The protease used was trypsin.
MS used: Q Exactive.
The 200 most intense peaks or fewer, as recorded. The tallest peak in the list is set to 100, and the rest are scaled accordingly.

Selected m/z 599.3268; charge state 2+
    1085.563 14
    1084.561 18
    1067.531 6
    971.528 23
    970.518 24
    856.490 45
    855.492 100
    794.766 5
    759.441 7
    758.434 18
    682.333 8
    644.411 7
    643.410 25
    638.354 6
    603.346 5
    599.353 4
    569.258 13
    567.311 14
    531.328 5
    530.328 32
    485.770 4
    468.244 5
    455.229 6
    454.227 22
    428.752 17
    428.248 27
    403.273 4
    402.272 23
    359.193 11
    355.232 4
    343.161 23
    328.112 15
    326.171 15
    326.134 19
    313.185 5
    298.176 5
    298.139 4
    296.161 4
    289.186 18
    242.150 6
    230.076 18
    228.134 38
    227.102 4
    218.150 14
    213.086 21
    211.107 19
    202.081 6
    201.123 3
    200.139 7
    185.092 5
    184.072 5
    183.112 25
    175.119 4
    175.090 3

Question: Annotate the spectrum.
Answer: 218.15 y(2) +AK; 289.19 y(3) +A; 402.27 y(4) +L; 530.33 y(5) +Q; 643.41 y(6) +I; 758.43 y(7) +D; 855.49 y(8) +P; 428.25 y(8)(2+); 970.52 y(9) +D; 1084.56 y(10) +N; 228.13 b(2) +IN; 343.16 b(3) +D; 201.12 y(2)-NH3; 1067.53 y(10)-NH3; 211.11 b(2)-NH3; 326.13 b(3)-NH3; 200.14 a(2); 185.09 internal DP-CO; 202.08 internal ND-CO; 213.09 internal DP; 230.08 internal ND; 242.15 internal IQ; 313.19 internal QLA; 326.17 internal PDI; 328.11 internal DPD; 355.23 internal IQL; 454.23 internal PDIQ; 567.31 internal PDIQL; 403.27 y(4)+i; 428.75 y(8)(2+)+i; 455.23 internal PDIQ+i; 531.33 y(5)+i; 644.41 y(6)+i; 759.44 y(7)+i; 856.49 y(8)+i; 971.53 y(9)+i; 1085.56 y(10)+i

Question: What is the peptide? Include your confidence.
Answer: INDPDIQLAAK, probability 99%

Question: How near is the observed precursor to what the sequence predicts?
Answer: Error in ppm: -0.9 (calculated m/z 599.3273).